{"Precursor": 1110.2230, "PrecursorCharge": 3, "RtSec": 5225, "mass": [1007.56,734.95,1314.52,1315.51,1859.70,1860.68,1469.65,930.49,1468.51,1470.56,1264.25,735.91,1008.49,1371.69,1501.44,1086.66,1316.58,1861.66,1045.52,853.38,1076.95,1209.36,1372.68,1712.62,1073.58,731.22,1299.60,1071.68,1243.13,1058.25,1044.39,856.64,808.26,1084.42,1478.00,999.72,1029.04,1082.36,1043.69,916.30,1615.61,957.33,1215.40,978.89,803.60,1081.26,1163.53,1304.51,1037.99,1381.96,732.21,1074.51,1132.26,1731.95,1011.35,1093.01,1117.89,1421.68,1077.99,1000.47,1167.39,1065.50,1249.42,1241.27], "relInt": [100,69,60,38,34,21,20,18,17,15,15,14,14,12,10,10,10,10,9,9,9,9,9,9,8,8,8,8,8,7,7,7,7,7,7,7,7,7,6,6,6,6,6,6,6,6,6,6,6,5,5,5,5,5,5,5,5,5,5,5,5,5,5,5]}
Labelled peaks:
y6: 731.22
y8 +LL: 957.33
y12: 1371.69
y13 +P: 1468.51
y13²⁺: 734.95
y14 +F: 1615.61
y14²⁺: 808.26
y17²⁺ +PWD: 1007.56
y26²⁺: 1501.44
y28³⁺ +VQ: 1076.95
b11: 1215.40
b12 +V: 1314.52
b15 +PWD: 1712.62
b16 +F: 1859.70
b16²⁺: 930.49
b17²⁺ +P: 978.89
b23²⁺: 1299.60
b12 iso1: 1315.51
y12 iso1: 1372.68
b16 iso1: 1860.68
Match: VVQC[Carbamidomethyl]SDLGLDKVPWDFPPDTTLLDLQNNK at M+1
Estimated confidence: fairly confident
Mods: carbamidomethylation on C4
Chemical formula: C148H231N37O48S
Backbone bonds with an ion: 9 of 28
Observed mass: 3327.647 Da (M+1 peak)

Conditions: The proteins had been digested by trypsin. The data were collected using CID fragmentation. The fragment scans are low resolution (about ±0.5 m/z).